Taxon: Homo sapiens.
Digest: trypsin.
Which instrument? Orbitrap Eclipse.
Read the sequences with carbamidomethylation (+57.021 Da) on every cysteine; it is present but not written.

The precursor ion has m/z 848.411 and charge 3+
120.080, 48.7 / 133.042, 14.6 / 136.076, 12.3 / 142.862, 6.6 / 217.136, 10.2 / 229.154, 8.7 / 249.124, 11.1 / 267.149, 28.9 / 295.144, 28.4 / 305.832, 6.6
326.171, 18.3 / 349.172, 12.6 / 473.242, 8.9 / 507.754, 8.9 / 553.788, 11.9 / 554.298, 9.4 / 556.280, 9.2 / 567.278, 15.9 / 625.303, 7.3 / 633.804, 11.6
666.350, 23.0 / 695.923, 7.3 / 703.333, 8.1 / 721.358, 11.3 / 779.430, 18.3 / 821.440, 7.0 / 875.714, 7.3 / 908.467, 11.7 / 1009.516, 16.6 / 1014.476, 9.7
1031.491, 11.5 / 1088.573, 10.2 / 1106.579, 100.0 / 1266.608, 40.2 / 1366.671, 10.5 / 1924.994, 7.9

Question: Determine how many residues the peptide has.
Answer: Number of residues: 21.

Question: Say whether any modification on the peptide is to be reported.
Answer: Negative.

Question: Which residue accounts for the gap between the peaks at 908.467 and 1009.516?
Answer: Gap: 101.049 | Match: threonine (T) | Residue mass: 101.048

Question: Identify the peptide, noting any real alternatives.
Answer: FFYPLDFTFVCPTEIVAFSDK (very high, 99%)

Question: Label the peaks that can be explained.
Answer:
349.172,y(3)
567.278,y(5)
666.350,y(6)
779.430,y(7)
908.467,y(8)
1009.516,y(9)
1106.579,y(10)
553.788,y(10)^2
1266.608,y(11)
633.804,y(11)^2
295.144,b(2)
1031.491,b(8)
1088.573,y(10)-H2O
625.303,y(11)-NH3^2
267.149,a(2)
249.124,internal-FT
326.171,internal-PLD
473.242,internal-PLDF
721.358,internal-PLDFTF
120.080,imm. F
133.042,imm. C(cam)
136.076,imm. Y

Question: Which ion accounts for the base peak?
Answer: mz=1106.579; ion=y(10); description=the last 10 residues (PTEIVAFSDK), charge 1+

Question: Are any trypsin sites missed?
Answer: Count: 0.

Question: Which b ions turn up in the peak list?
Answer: b2 and b8.